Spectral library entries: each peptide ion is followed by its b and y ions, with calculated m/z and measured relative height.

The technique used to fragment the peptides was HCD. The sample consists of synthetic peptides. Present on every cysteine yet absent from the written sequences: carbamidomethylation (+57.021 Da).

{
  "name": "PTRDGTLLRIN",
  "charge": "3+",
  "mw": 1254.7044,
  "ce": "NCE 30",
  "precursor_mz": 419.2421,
  "peakList": [[133.06, 11, "y1"], [199.11, 4, "b2"], [235.62, 7, "b4^2"], [246.14, 4, "y2"], [264.13, 3, "b5^2"], [314.66, 12, "b6^2"], [314.71, 2, "y5^2"], [402.25, 18, "y3"], [470.24, 3, "b4"], [515.33, 62, "y4"], [527.26, 7, "b5"], [529.31, 21, "y9^2"], [579.83, 100, "y10^2"], [628.30, 26, "b6"], [628.41, 17, "y5"], [741.39, 8, "b7"], [786.48, 3, "y7"]]
}

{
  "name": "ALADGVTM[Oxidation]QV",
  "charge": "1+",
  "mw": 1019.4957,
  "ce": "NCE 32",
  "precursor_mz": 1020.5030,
  "peakList": [[185.13, 22, "b2"], [246.14, 100, "y2"], [371.19, 23, "b4"], [393.18, 86, "y3"], [428.21, 32, "b5"], [494.23, 81, "y4"], [527.28, 32, "b6"], [628.33, 34, "b7"], [650.32, 7, "y6"], [765.34, 8, "y7"], [775.37, 12, "b8"], [903.42, 14, "b9"]]
}

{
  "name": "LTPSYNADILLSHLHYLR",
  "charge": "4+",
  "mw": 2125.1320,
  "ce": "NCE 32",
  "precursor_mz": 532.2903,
  "peakList": [[175.12, 17, "y1"], [215.14, 53, "b2"], [288.20, 9, "y2"], [346.87, 3, "y8^3"], [351.21, 2, "y5^2"], [384.56, 7, "y9^3"], [399.22, 2, "b4"], [419.74, 27, "y6^2"], [422.26, 2, "y10^3"], [451.27, 20, "y3"], [463.25, 60, "y7^2"], [519.80, 92, "y8^2"], [562.29, 2, "b5"], [576.34, 100, "y9^2"], [588.33, 48, "y4"], [632.88, 39, "y10^2"], [638.01, 61, "y16^3"], [671.69, 4, "y17^3"], [676.33, 4, "b6"], [690.39, 30, "y11^2"], [701.41, 31, "y5"], [725.91, 16, "y12^2"], [782.93, 17, "y13^2"], [838.47, 17, "y6"], [862.39, 4, "b8"], [864.47, 26, "y14^2"], [907.98, 34, "y15^2"], [925.50, 36, "y7"], [1038.58, 18, "y8"], [1151.67, 9, "y9"], [1264.75, 1, "y10"], [1379.78, 2, "y11"]]
}

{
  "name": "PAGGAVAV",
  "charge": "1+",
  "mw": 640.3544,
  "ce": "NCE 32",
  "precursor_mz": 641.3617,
  "peakList": [[169.10, 9, "b2"], [189.12, 2, "y2"], [226.12, 10, "b3"], [283.14, 20, "b4"], [288.19, 2, "y3"], [354.18, 100, "b5"], [453.25, 49, "b6"], [524.28, 22, "b7"]]
}

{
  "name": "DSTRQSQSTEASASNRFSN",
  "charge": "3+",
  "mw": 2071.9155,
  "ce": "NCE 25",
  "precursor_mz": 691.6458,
  "peakList": [[133.06, 31, "y1"], [203.07, 12, "b2"], [220.09, 25, "y2"], [362.67, 3, "y6^2"], [367.16, 6, "y3"], [398.19, 6, "y7^2"], [402.19, 8, "b7^2"], [441.71, 9, "y8^2"], [445.70, 14, "b8^2"], [460.22, 7, "b4"], [477.23, 10, "y9^2"], [496.23, 10, "b9^2"], [541.75, 4, "y10^2"], [560.75, 44, "b10^2"], [588.27, 9, "b5"], [592.27, 6, "y11^2"], [596.27, 43, "b11^2"], [637.31, 32, "y5"], [639.78, 21, "b12^2"], [675.31, 15, "b6"], [724.34, 100, "y6"], [795.37, 52, "y7"], [803.36, 30, "b7"], [853.89, 24, "b16^2"], [882.41, 78, "y8"], [890.40, 17, "b8"], [927.42, 37, "b17^2"], [953.44, 48, "y9"], [970.94, 46, "b18^2"], [991.44, 14, "b9"], [1082.49, 18, "y10"], [1120.49, 13, "b10"], [1191.52, 6, "b11"]]
}

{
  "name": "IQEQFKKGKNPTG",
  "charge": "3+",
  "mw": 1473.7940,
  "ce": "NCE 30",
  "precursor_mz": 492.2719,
  "peakList": [[177.09, 2, "y2"], [242.15, 19, "b2"], [274.14, 26, "y3"], [351.20, 4, "y7^2"], [371.19, 2, "b3"], [388.18, 5, "y4"], [415.25, 2, "y8^2"], [488.78, 5, "y9^2"], [499.25, 1, "b4"], [552.81, 8, "y10^2"], [573.30, 10, "y6"], [601.34, 2, "b10^2"], [617.33, 90, "y11^2"], [681.36, 100, "y12^2"], [701.39, 11, "y7"], [829.49, 3, "y8"], [976.56, 4, "y9"], [1104.62, 1, "y10"]]
}

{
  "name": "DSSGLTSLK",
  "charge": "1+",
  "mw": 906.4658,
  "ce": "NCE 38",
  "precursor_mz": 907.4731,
  "peakList": [[147.11, 100, "y1"], [203.07, 52, "b2"], [260.20, 65, "y2"], [290.10, 11, "b3"], [347.12, 93, "b4"], [347.23, 98, "y3"], [448.28, 89, "y4"], [460.20, 41, "b5"], [561.25, 15, "b6"], [561.36, 11, "y5"], [618.38, 17, "y6"], [648.28, 7, "b7"], [705.41, 11, "y7"], [792.45, 11, "y8"]]
}